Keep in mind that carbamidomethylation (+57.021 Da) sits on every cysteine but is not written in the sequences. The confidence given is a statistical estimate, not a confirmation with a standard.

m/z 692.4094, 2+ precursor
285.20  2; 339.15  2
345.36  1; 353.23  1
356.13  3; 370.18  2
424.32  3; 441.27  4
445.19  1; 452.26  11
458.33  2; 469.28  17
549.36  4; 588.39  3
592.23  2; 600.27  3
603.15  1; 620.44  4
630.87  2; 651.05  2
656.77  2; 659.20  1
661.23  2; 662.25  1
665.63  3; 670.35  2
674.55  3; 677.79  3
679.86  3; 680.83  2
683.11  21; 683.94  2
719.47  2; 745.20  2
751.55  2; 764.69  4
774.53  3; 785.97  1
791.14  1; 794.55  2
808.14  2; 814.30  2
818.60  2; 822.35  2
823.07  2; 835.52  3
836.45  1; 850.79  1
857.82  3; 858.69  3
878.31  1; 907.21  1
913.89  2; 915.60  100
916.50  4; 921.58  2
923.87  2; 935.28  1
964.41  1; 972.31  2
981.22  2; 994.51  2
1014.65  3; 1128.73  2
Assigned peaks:
620.44  y6
915.60  y9 +PVV
1014.65  y10 +V
1128.73  y11 +N
469.28  b5
835.52  b9
452.26  b5-NH3
441.27  a5
683.11  p-H2O 2+
836.45  b9 M+1
916.50  y9 M+1
Candidate: AIANVPVVAGFGIR (99%)
Calculated monoisotopic mass: 1382.8034 Da
Explained intensity: 61%
Cleavages seen: 5 of 13
Protein's organism: Staphylococcus aureus
Order not shown by the fragments: A1-A3, P6-V8, G10-R14

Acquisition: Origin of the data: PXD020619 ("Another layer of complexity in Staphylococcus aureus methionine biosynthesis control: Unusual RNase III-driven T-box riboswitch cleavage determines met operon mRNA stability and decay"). This sample is of Staphylococcus aureus subsp. aureus str. Newman origin. The sample: strain: Newman; material: cells; medium: chemically defined medium without methionine; treatment: methionine addition after methionine deprivation; dose: 10 mM methionine; time: 240 min after methionine addition; method: Orbitrap Elite, label-free. The enzyme used for digestion was trypsin. Fragmentation | CID. The fragment scans are low resolution (about ±0.5 m/z).